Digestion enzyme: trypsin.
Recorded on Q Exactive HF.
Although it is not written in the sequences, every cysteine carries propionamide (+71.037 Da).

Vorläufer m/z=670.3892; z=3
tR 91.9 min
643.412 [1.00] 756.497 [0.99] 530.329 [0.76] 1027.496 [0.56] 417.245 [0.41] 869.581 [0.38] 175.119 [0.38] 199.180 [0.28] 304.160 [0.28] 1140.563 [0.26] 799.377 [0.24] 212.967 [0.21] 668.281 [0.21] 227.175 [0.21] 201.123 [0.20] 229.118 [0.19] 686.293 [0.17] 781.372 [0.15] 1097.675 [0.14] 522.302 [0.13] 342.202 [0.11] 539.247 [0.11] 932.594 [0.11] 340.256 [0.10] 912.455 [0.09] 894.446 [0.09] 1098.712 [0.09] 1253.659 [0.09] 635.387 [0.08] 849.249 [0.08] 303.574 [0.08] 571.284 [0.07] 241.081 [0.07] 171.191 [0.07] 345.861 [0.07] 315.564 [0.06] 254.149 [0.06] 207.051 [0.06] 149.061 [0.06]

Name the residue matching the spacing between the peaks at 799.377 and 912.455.
The gap amounts to 113.078; the matching residue is leucine or isoleucine (L/I) at residue mass 113.084.

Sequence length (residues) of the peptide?
It has 17 residues.

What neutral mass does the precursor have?
2008.146 Da, the result of (m/z minus 1.00728) times 3.

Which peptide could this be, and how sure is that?
EGLQEELIDIILLILER, probability 0.99

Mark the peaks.
y1 = 175.12, int LI-CO = 199.18, int ID-CO = 201.12, int LI = 227.18, int ID = 229.12, y2 = 304.16, int IIL = 340.26, int LID = 342.20, y3 = 417.25, y4 = 530.33, b5-H2O = 539.25, y5 = 643.41, b6-H2O = 668.28, b6 = 686.29, y6 = 756.50, b7-H2O = 781.37, b7 = 799.38, y7 = 869.58, b8-H2O = 894.45, b8 = 912.46, b9 = 1027.50, y9 = 1097.68, b10 = 1140.56, b11 = 1253.66

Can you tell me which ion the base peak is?
At m/z 643.412 the ion is y5, which denotes the last 5 residues (LILER), charge 1+.

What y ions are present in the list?
y1, y2, y3, y4, y5, y6, y7 and y9.

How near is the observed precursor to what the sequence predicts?
Calculated m/z: 670.3891; error: +0.1 ppm.